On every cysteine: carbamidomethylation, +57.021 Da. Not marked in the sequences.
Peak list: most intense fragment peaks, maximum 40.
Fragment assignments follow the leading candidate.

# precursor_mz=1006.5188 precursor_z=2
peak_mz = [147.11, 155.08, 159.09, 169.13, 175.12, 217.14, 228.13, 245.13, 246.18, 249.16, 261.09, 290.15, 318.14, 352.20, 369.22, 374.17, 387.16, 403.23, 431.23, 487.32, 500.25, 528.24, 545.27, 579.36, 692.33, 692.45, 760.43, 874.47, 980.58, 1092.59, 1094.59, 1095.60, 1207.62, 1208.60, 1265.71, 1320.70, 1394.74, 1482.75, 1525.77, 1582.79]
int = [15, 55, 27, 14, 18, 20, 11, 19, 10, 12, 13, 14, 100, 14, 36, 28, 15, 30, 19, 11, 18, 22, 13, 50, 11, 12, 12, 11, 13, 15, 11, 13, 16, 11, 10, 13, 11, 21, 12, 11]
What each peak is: y1 = 147.11 | y2 = 246.18 | y4 = 487.32 | y6 = 760.43 | y7 = 874.47 | y9 = 1092.59 | y10 = 1207.62 | y11 = 1320.70 | b2 = 155.08 | b3 = 318.14 | b4 = 431.23 | b5 = 545.27 | b6 = 692.33 | b5-NH3 = 528.24 | a3 = 290.15 | a4 = 403.23 | IN internal = 228.13 | immonium W = 159.09
Ranking:
- PGYINFLDAFNSWQLVK	0.99
Modified residues: none; Precursor error: +1.3 ppm; Matched intensity: 51%; Bond coverage: 12 of 16; Neutral mass: 2011.023 Da; Order not shown by the fragments: P1-G2, A9-F10, S12-W13, Q14-L15

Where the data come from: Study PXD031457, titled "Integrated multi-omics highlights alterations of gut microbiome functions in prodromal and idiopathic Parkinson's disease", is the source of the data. Recorded for this sample: organism: human gut metagenome; material: feces. Digestion enzyme: trypsin. Instrument used: Q Exactive HF.